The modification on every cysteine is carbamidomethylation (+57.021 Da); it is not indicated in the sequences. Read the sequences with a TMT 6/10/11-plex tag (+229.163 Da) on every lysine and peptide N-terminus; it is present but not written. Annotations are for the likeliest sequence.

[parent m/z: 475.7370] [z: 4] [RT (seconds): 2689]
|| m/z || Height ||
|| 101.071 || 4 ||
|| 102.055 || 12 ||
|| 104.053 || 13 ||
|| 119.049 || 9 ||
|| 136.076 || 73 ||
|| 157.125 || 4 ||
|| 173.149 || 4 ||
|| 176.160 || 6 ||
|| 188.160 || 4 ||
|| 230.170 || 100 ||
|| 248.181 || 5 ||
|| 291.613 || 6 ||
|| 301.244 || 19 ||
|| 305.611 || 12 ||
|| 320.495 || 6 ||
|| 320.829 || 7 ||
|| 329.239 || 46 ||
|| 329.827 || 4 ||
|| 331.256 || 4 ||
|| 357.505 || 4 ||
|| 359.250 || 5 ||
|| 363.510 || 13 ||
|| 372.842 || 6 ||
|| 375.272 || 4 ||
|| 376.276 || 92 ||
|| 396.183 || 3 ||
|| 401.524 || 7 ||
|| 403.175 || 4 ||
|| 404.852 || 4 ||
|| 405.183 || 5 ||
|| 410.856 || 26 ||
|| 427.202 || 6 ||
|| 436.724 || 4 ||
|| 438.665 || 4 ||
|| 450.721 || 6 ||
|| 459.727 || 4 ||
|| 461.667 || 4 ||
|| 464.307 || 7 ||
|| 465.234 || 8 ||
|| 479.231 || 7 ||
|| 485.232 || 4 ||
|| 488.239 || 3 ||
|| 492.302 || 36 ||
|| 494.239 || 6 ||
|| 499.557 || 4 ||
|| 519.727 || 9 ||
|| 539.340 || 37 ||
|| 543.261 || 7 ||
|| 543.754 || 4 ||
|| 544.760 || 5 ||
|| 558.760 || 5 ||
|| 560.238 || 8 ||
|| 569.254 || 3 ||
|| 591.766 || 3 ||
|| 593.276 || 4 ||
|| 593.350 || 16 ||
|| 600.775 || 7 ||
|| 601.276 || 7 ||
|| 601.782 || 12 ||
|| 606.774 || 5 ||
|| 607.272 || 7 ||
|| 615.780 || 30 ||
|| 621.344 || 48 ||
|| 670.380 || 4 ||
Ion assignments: 376.276 is y1; 539.340 is y2; 670.380 is y3; 519.727 is y6(2+); 329.239 is b1; 492.302 is b2; 621.344 is b3; 359.250 is y1-17; 301.244 is a1; 464.307 is a2; 593.350 is a3; 101.071 is imm Q; 102.055 is imm E; 104.053 is imm M; 136.076 is imm Y; 230.170 is intact tag
Potential peptides:
1. VYELQSENMYK with a calcium ion in place of two protons (+37.947 Da); the site is not settled - 0.90
Taxon: Mus musculus

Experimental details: Organism: Mus musculus. Protease used: trypsin. MS/MS on Q Exactive, fragmentation by HCD.